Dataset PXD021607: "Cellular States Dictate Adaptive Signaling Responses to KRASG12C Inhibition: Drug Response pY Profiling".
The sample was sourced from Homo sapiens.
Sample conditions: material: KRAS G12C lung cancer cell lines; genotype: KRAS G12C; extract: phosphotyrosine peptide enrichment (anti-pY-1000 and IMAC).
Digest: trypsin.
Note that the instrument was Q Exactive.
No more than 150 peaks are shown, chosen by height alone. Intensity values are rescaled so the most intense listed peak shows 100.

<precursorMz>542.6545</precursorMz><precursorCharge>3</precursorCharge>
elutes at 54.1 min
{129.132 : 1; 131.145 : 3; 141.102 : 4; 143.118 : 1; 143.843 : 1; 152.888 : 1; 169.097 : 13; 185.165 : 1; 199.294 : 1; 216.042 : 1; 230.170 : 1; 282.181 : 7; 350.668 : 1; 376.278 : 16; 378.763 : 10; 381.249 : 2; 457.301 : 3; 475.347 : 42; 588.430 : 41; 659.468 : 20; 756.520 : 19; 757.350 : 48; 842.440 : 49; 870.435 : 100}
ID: [TMT6plex]-LNY[Phospho]GIPAIVK[TMT6plex]
Certainty: firm
Modified residues: a TMT 6/10/11-plex tag on the N-terminus, phosphorylation on Y3 and a TMT 6/10/11-plex tag on K10
Monoisotopic mass: 1624.9359 Da
Protein: Junction plakoglobin (JUP, P14923)
Residues: 478-487
Stretches of unproven order: L1-N2, Y3-G4
Identified fragments:
mz,ion
129.132,reporter ion
131.145,reporter ion
141.102,PA-CO internal
169.097,PA internal
216.042,imm Y(ph)
230.170,cleaved tag
282.181,IPA internal
376.278,y1
378.763,y5^2+
381.249,PAIV internal
457.301,b2
475.347,y2
588.430,y3
659.468,y4
756.520,y5
757.350,b4
842.440,a5
870.435,b5